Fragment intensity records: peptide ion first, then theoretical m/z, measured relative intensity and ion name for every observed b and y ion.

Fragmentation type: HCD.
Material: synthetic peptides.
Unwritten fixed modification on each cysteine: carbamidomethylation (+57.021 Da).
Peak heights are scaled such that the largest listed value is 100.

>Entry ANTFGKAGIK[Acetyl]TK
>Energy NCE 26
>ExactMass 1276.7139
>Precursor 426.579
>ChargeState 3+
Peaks
m/z 147.11 intensity 8.0 ion y(1)
m/z 186.09 intensity 37.0 ion b(2)
m/z 248.16 intensity 11.0 ion y(2)
m/z 287.14 intensity 6.0 ion b(3)
m/z 294.69 intensity 2.0 ion y(5) 2+
m/z 394.26 intensity 11.0 ion y(7) 2+
m/z 418.27 intensity 27.0 ion y(3)
m/z 422.77 intensity 74.0 ion y(8) 2+
m/z 496.30 intensity 85.0 ion y(9) 2+
m/z 531.35 intensity 8.0 ion y(4)
m/z 546.82 intensity 100.0 ion y(10) 2+
m/z 588.37 intensity 36.0 ion y(5)
m/z 603.85 intensity 35.0 ion y(11) 2+
m/z 659.41 intensity 55.0 ion y(6)
m/z 787.50 intensity 4.0 ion y(7)
m/z 844.53 intensity 29.0 ion y(8)
m/z 991.59 intensity 4.0 ion y(9)

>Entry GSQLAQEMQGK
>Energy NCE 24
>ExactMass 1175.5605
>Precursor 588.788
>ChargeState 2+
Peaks
m/z 145.06 intensity 4.0 ion b(2)
m/z 147.11 intensity 3.0 ion y(1)
m/z 204.13 intensity 25.0 ion y(2)
m/z 273.12 intensity 42.0 ion b(3)
m/z 332.19 intensity 13.0 ion y(3)
m/z 360.67 intensity 1.0 ion y(6) 2+
m/z 386.20 intensity 24.0 ion b(4)
m/z 396.19 intensity 2.0 ion y(7) 2+
m/z 452.73 intensity 1.0 ion y(8) 2+
m/z 457.24 intensity 19.0 ion b(5)
m/z 463.23 intensity 15.0 ion y(4)
m/z 516.76 intensity 17.0 ion y(9) 2+
m/z 560.28 intensity 3.0 ion y(10) 2+
m/z 585.30 intensity 4.0 ion b(6)
m/z 592.28 intensity 25.0 ion y(5)
m/z 714.34 intensity 5.0 ion b(7)
m/z 720.33 intensity 49.0 ion y(6)
m/z 791.37 intensity 100.0 ion y(7)
m/z 845.38 intensity 4.0 ion b(8)
m/z 904.46 intensity 46.0 ion y(8)
m/z 973.44 intensity 5.0 ion b(9)
m/z 1032.51 intensity 3.0 ion y(9)

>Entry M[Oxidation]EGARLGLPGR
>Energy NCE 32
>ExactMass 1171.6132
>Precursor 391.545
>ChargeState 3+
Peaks
m/z 165.10 intensity 28.0 ion y(3) 2+
m/z 175.12 intensity 26.0 ion y(1)
m/z 232.14 intensity 12.0 ion y(2)
m/z 277.09 intensity 2.0 ion b(2)
m/z 329.19 intensity 88.0 ion y(3)
m/z 384.75 intensity 3.0 ion y(7) 2+
m/z 420.26 intensity 10.0 ion y(8) 2+
m/z 442.28 intensity 6.0 ion y(4)
m/z 448.77 intensity 100.0 ion y(9) 2+
m/z 499.30 intensity 25.0 ion y(5)
m/z 513.30 intensity 43.0 ion y(10) 2+
m/z 612.38 intensity 15.0 ion y(6)
m/z 731.35 intensity 2.0 ion b(7)

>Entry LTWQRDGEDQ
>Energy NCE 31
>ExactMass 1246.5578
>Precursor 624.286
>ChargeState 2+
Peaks
m/z 147.08 intensity 45.0 ion y(1)
m/z 215.14 intensity 47.0 ion b(2)
m/z 262.10 intensity 45.0 ion y(2)
m/z 517.22 intensity 27.0 ion y(8) 2+
m/z 529.28 intensity 9.0 ion b(4)
m/z 567.74 intensity 11.0 ion y(9) 2+
m/z 685.38 intensity 15.0 ion b(5)
m/z 719.30 intensity 50.0 ion y(6)
m/z 800.40 intensity 11.0 ion b(6)
m/z 847.35 intensity 56.0 ion y(7)
m/z 857.43 intensity 9.0 ion b(7)
m/z 986.47 intensity 37.0 ion b(8)
m/z 1033.43 intensity 100.0 ion y(8)
m/z 1101.50 intensity 43.0 ion b(9)
m/z 1134.48 intensity 33.0 ion y(9)

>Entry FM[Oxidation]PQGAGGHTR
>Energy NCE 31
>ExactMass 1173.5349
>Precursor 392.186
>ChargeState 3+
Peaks
m/z 175.12 intensity 11.0 ion y(1)
m/z 207.12 intensity 7.0 ion y(3) 2+
m/z 235.63 intensity 3.0 ion y(4) 2+
m/z 264.14 intensity 8.0 ion y(5) 2+
m/z 276.17 intensity 9.0 ion y(2)
m/z 295.11 intensity 11.0 ion b(2)
m/z 299.66 intensity 5.0 ion y(6) 2+
m/z 328.17 intensity 6.0 ion y(7) 2+
m/z 392.20 intensity 4.0 ion y(8) 2+
m/z 413.23 intensity 7.0 ion y(3)
m/z 440.72 intensity 21.0 ion y(9) 2+
m/z 470.25 intensity 6.0 ion y(4)
m/z 527.27 intensity 30.0 ion y(5)
m/z 577.24 intensity 3.0 ion b(5)
m/z 598.31 intensity 13.0 ion y(6)
m/z 655.33 intensity 100.0 ion y(7)
m/z 783.39 intensity 34.0 ion y(8)

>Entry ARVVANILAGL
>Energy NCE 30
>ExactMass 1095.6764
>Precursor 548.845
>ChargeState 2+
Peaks
m/z 132.10 intensity 22.0 ion y(1)
m/z 189.12 intensity 38.0 ion y(2)
m/z 260.16 intensity 19.0 ion y(3)
m/z 306.18 intensity 5.0 ion b(6) 2+
m/z 362.73 intensity 34.0 ion b(7) 2+
m/z 373.24 intensity 4.0 ion y(4)
m/z 419.27 intensity 15.0 ion b(8) 2+
m/z 426.28 intensity 4.0 ion b(4)
m/z 454.79 intensity 4.0 ion b(9) 2+
m/z 483.30 intensity 2.0 ion b(10) 2+
m/z 486.33 intensity 1.0 ion y(5)
m/z 497.32 intensity 3.0 ion b(5)
m/z 513.33 intensity 9.0 ion y(10) 2+
m/z 611.36 intensity 43.0 ion b(6)
m/z 724.45 intensity 100.0 ion b(7)
m/z 837.53 intensity 49.0 ion b(8)
m/z 908.57 intensity 29.0 ion b(9)
m/z 965.59 intensity 18.0 ion b(10)

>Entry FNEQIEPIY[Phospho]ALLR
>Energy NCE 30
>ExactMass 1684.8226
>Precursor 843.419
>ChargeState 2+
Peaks
m/z 175.12 intensity 6.0 ion y(1)
m/z 262.12 intensity 19.0 ion b(2)
m/z 288.20 intensity 3.0 ion y(2)
m/z 391.16 intensity 16.0 ion b(3)
m/z 401.29 intensity 2.0 ion y(3)
m/z 463.25 intensity 9.0 ion y(7) 2+
m/z 472.32 intensity 4.0 ion y(4)
m/z 519.22 intensity 13.0 ion b(4)
m/z 632.30 intensity 6.0 ion b(5)
m/z 715.35 intensity 6.0 ion y(5)
m/z 761.35 intensity 2.0 ion b(6)
m/z 828.44 intensity 2.0 ion y(6)
m/z 925.49 intensity 100.0 ion y(7)
m/z 1054.53 intensity 38.0 ion y(8)
m/z 1167.62 intensity 33.0 ion y(9)
m/z 1424.72 intensity 2.0 ion y(11)

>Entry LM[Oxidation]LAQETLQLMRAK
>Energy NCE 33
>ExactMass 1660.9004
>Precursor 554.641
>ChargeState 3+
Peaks
m/z 147.11 intensity 10.0 ion y(1)
m/z 218.15 intensity 5.0 ion y(2)
m/z 253.15 intensity 3.0 ion y(4) 2+
m/z 261.13 intensity 54.0 ion b(2)
m/z 309.69 intensity 4.0 ion y(5) 2+
m/z 373.72 intensity 5.0 ion y(6) 2+
m/z 374.21 intensity 15.0 ion b(3)
m/z 374.25 intensity 13.0 ion y(3)
m/z 430.26 intensity 7.0 ion y(7) 2+
m/z 445.25 intensity 10.0 ion b(4)
m/z 480.79 intensity 6.0 ion y(8) 2+
m/z 505.29 intensity 44.0 ion y(4)
m/z 545.31 intensity 10.0 ion y(9) 2+
m/z 573.31 intensity 12.0 ion b(5)
m/z 609.34 intensity 29.0 ion y(10) 2+
m/z 618.38 intensity 71.0 ion y(5)
m/z 644.86 intensity 65.0 ion y(11) 2+
m/z 701.40 intensity 100.0 ion y(12) 2+
m/z 746.43 intensity 86.0 ion y(6)
m/z 774.92 intensity 25.0 ion y(13) 2+
m/z 803.40 intensity 8.0 ion b(7)
m/z 859.52 intensity 34.0 ion y(7)
m/z 916.48 intensity 1.0 ion b(8)
m/z 960.57 intensity 31.0 ion y(8)
m/z 1044.54 intensity 1.0 ion b(9)
m/z 1089.61 intensity 23.0 ion y(9)
m/z 1217.67 intensity 10.0 ion y(10)
m/z 1288.70 intensity 5.0 ion y(11)